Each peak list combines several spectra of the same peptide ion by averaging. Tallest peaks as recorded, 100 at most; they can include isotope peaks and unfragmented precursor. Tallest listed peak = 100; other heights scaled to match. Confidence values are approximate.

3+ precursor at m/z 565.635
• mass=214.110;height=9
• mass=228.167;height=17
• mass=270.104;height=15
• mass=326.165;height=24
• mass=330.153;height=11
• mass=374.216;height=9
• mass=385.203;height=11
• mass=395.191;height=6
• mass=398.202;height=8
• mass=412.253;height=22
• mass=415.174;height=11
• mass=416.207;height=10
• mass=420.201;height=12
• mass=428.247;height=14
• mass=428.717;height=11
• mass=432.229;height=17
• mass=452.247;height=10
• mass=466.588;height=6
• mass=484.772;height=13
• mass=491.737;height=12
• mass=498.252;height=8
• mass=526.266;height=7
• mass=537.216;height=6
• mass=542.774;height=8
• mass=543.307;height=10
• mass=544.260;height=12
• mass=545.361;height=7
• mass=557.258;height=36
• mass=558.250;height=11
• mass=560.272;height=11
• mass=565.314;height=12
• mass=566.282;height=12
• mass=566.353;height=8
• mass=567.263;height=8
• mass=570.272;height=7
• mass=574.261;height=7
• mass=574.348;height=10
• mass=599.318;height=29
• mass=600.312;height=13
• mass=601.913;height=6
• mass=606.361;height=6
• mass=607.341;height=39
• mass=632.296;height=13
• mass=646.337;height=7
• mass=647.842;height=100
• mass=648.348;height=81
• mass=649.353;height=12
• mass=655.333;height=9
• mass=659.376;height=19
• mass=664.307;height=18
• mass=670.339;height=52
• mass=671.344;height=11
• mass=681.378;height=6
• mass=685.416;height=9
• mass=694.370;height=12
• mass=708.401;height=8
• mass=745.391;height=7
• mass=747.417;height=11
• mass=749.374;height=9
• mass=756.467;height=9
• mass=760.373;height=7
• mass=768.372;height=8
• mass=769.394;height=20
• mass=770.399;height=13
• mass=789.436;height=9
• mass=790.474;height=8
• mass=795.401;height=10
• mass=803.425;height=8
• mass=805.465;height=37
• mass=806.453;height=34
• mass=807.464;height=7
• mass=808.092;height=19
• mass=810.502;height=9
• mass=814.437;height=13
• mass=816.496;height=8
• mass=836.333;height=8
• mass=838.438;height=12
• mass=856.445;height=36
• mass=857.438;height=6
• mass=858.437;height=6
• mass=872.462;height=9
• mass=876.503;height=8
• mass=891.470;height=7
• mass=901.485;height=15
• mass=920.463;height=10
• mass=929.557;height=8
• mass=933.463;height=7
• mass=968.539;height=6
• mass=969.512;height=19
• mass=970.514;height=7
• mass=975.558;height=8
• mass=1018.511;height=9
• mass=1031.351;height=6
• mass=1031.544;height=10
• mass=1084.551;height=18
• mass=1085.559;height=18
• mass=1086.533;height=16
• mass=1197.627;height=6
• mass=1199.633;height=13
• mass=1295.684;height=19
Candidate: ASEIPLDISVLHNMR
Reliability: very strong
Mods: none
Share of listed intensity explained: 41%
Stretches of unproven order: A1-I4, N13-R15
Interpreted peaks: 270.104 (b3-H2O), 326.165 (PLD internal), 385.203 (y6++), 420.201 (y3), 428.717 (y7++), 498.252 (b5), 542.774 (y9++), 557.258 (y4), 599.318 (y10++), 647.842 (y11++), 648.348 (y11++ iso1), 670.339 (y5), 671.344 (y5 iso1), 760.373 (y13-NH3++), 769.394 (y6), 770.399 (y6 iso1), 803.425 (y14-H2O++), 838.438 (y7-H2O), 856.445 (y7), 857.438 (y7 iso1), 858.437 (y7 iso2), 969.512 (y8), 970.514 (y8 iso1), 1084.551 (y9), 1085.559 (y9 iso1), 1197.627 (y10)

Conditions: Source species: Zea mays. Fragmented by CID.